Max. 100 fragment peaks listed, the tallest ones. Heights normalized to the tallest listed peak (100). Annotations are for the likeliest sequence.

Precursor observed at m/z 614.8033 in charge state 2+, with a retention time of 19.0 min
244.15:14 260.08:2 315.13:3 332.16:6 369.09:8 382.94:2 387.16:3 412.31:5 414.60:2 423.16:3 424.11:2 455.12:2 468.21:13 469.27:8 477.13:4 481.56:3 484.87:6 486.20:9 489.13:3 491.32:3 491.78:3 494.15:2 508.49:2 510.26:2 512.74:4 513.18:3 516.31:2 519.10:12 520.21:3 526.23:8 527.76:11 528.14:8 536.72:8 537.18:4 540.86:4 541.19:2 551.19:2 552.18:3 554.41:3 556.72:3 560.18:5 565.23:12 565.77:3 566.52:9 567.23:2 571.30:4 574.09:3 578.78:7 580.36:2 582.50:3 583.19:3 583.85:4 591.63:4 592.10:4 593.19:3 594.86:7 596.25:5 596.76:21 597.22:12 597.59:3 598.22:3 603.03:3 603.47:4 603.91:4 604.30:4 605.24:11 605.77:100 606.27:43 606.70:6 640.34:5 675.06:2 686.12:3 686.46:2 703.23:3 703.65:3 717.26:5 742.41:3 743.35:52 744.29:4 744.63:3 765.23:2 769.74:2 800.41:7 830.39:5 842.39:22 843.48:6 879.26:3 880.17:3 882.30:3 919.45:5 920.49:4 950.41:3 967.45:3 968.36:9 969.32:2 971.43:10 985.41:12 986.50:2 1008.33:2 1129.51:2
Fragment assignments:
m/z 244.15: y(2)
m/z 315.13: y(3)
m/z 412.31: y(4)
m/z 526.23: y(6)
m/z 640.34: y(7)
m/z 743.35: y(8)
m/z 842.39: y(9)
m/z 971.43: y(10)
m/z 536.72: y(11)^2
m/z 1129.51: y(12)
m/z 565.23: y(12)^2
m/z 387.16: b(4)
m/z 486.20: b(5)
m/z 703.23: b(7)
m/z 985.41: b(11)
m/z 527.76: y(11)-H2O^2
m/z 369.09: b(4)-H2O
m/z 468.21: b(5)-H2O
m/z 571.30: b(6)-H2O
m/z 967.45: b(11)-H2O
m/z 968.36: b(11)-NH3
m/z 605.77: precursor-H2O^2
m/z 744.29: y(8)+i
m/z 843.48: y(9)+i
m/z 969.32: b(11)-NH3+i
m/z 986.50: b(11)+i
Best hit: VGTEVCNGGPAPK, probability 99%
Modifications: none | Elemental formula: C51H85N15O18S | Calculated monoisotopic mass: 1227.5918 Da | Precursor error: +0.2 ppm | Backbone bonds with an ion: 10 of 12 | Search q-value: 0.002 | Organism: Mus musculus

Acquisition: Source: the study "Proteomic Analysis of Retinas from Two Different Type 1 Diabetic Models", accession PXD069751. The sample originates from Mus musculus. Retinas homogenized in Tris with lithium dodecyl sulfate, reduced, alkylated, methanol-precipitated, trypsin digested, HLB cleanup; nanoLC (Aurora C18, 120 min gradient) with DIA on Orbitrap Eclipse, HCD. Recorded for this sample: material: retina. The proteins had been digested by trypsin. The instrument in this experiment was Orbitrap Eclipse; ions were fragmented by CID. Fragment tolerance: 0.5 m/z.